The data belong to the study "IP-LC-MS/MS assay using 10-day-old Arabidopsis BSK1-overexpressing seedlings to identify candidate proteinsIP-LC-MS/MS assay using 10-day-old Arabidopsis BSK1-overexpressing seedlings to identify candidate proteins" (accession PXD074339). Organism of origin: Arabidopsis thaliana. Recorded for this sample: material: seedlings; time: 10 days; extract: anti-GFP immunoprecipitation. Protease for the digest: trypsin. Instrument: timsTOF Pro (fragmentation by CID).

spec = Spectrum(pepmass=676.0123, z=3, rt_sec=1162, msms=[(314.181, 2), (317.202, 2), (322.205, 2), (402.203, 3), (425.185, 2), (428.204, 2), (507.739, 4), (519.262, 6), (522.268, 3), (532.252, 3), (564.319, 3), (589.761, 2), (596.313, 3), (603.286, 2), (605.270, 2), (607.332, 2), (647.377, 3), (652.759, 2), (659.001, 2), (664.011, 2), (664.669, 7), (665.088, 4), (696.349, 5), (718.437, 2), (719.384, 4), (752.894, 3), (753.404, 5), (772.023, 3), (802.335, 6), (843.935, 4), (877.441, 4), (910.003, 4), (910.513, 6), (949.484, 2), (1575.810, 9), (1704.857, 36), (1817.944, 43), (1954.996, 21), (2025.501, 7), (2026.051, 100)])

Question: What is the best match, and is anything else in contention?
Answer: AHLEALAEKDATEKSDAAR
Estimated confidence: secure, 99%

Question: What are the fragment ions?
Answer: 317.202 -> y3; 402.203 -> internal KSDA; 519.262 -> y5; 522.268 -> b5; 532.252 -> y10(2+); 596.313 -> y11(2+); 696.349 -> y13(2+); 752.894 -> y14(2+); 843.935 -> y16-H2O(2+); 877.441 -> y8; 1575.810 -> y15; 1704.857 -> y16; 1817.944 -> y17; 1954.996 -> y18; 2026.051 -> precursor